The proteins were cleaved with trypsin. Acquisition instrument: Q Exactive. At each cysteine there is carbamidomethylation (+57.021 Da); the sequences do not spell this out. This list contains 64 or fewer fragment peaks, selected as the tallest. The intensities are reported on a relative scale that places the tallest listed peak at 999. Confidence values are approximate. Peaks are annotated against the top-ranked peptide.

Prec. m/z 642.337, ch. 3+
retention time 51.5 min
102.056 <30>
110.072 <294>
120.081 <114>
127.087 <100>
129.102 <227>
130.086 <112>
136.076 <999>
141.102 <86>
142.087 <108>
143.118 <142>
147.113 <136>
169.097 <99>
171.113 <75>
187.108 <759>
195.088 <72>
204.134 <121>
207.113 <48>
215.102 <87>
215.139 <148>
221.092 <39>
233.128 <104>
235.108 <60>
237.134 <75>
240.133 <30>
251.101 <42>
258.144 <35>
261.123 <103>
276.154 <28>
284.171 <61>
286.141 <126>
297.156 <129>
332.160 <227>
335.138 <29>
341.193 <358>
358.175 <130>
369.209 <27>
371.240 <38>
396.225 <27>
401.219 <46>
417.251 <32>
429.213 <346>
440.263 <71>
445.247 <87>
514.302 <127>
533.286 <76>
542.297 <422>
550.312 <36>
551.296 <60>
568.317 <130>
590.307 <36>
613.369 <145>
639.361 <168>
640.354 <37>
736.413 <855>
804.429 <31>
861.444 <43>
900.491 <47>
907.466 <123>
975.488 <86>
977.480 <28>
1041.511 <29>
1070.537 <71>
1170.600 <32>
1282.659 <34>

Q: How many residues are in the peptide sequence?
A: Length: 18 residues.

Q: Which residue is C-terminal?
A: Lysine, i.e. K.

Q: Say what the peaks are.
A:
147.11 → y1 +K
204.13 → y2 +G
341.19 → y3 +H
440.26 → y4 +V
568.32 → y5 +Q
639.36 → y6 +A
736.41 → y7 +P
907.47 → y9 +GN
1070.54 → y10 +Y
215.10 → b2 +DV
861.44 → b16^2
129.10 → y1-H2O
130.09 → y1-NH3
551.30 → y5-NH3
276.15 → y5-NH3^2
187.11 → a2
141.10 → internal-PA-CO
169.10 → internal-PA
195.09 → internal-HG
207.11 → internal-YA-CO
221.09 → internal-YG
233.13 → internal-PY-CO
235.11 → internal-YA
237.13 → internal-VH
261.12 → internal-PY
297.16 → internal-PAQ
332.16 → internal-PYA
335.14 → internal-YGN
358.18 → internal-PPY
396.23 → internal-PAQV
429.21 → internal-PPYA
445.25 → internal-PYAL
533.29 → internal-PAQVH
542.30 → internal-PPYAL
590.31 → internal-PAQVHG
110.07 → imm. H
136.08 → imm. Y

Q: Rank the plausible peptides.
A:
1. DVPPYALVYGNPAQVHGK, probability 99%

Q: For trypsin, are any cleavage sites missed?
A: No, none.

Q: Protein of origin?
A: N-acetyltransferase (wbpD, A0A0B7GTW9, Treponema phagedenis), residues 138 to 155.

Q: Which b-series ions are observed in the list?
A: b2 and b16.

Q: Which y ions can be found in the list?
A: y1, y2, y3, y4, y5, y6, y7, y9 and y10.